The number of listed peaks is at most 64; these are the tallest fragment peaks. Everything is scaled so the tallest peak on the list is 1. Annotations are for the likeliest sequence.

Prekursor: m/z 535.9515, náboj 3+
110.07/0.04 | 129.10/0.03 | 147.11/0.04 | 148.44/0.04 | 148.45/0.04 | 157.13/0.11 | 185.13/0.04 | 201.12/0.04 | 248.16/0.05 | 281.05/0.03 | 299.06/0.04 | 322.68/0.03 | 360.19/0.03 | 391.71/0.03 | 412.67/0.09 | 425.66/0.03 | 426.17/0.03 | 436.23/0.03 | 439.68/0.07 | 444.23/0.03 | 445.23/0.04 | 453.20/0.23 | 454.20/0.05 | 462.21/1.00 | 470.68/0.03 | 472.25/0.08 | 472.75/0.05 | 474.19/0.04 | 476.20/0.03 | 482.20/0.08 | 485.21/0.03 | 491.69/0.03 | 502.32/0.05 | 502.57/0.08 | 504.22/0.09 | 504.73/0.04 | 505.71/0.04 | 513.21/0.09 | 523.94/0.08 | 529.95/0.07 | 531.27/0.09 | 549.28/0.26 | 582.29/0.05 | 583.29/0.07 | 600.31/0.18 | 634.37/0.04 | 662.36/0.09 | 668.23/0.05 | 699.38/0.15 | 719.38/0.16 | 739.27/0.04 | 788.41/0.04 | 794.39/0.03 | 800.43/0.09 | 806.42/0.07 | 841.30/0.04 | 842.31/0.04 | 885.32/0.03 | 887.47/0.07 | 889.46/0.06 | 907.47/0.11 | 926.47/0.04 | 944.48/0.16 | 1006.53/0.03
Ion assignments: 147.11 y1, 248.16 y2, 472.25 y4, 600.31 y5, 699.38 y6, 800.43 y7, 887.47 y8, 444.23 y8(2+), 944.48 y9, 472.75 y9(2+), 549.28 b5, 662.36 b6, 719.38 b7, 360.19 b7(2+), 806.42 b8, 907.47 b9, 1006.53 b10, 129.10 y1-H2O, 582.29 y5-H2O, 583.29 y5-NH3, 391.71 y7-H2O(2+), 926.47 y9-H2O, 531.27 b5-H2O, 322.68 b6-H2O(2+), 788.41 b8-H2O, 889.46 b9-H2O, 445.23 b9-H2O(2+), 634.37 a6, 529.95 prec-H2O(3+), 201.12 int(SL), 110.07 imm. H
First choice: RTGFSLGSTVQSHTK
Posterior probability: 99%
Close rivals: n/a
Error: +3.5 ppm | Matched intensity: 46% | Precursor neutral mass: 1604.833 Da

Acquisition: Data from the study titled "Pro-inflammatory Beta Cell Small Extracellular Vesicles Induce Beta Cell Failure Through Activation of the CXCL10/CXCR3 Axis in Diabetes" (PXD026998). The material is from Mus musculus. The sample: strain: MIN6; material: small extracellular vesicles from beta cells; treatment: pro-inflammatory cytokines. Protease: trypsin. Fragmentation: HCD; instrument: Orbitrap Fusion Lumos.